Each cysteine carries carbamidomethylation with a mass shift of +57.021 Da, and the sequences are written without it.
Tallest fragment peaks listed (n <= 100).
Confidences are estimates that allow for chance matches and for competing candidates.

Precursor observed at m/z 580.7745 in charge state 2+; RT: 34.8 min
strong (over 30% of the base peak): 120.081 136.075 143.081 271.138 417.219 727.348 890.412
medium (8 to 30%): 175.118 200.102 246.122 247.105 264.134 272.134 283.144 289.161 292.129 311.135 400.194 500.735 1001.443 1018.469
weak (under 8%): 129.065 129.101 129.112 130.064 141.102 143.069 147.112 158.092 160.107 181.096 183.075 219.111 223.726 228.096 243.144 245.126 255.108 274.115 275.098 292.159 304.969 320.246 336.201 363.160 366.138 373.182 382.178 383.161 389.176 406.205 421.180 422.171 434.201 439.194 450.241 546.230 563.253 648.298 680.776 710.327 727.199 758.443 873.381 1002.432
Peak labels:
175.118	y1 +R
289.161	y2 +N
417.219	y3 +Q
727.348	y5 +FY
890.412	y6 +Y
1018.469	y7 +Q
143.081	b2 +AA
271.138	b3 +Q
434.201	b4 +Y
158.092	y1-NH3
272.134	y2-NH3
400.194	y3-NH3
710.327	y5-NH3
873.381	y6-NH3
1001.443	y7-NH3
563.253	b5-H2O
243.144	a3
406.205	a4
200.102	internal AQ
264.134	internal QY-CO
283.144	internal YF-CO
292.129	internal QY
311.135	internal YF
439.194	internal QYF
120.081	immonium F
129.112	immonium R
136.075	immonium Y
Best hit: AAQYFYQNR, confident
Modified residues: none | Calculated mass: 1159.5411 Da | Explained intensity: 81% | Organism: Mus musculus | Measured neutral mass: 1159.534 Da | Stretches of unproven order: F5-Y6

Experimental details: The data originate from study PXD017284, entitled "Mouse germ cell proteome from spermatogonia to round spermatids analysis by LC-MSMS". The sample is from Mus musculus. Conditions of this sample: material: male germ cells; fraction: fraction 4. For digestion, trypsin was used. Recorded with HCD fragmentation (instrument: Q Exactive HF).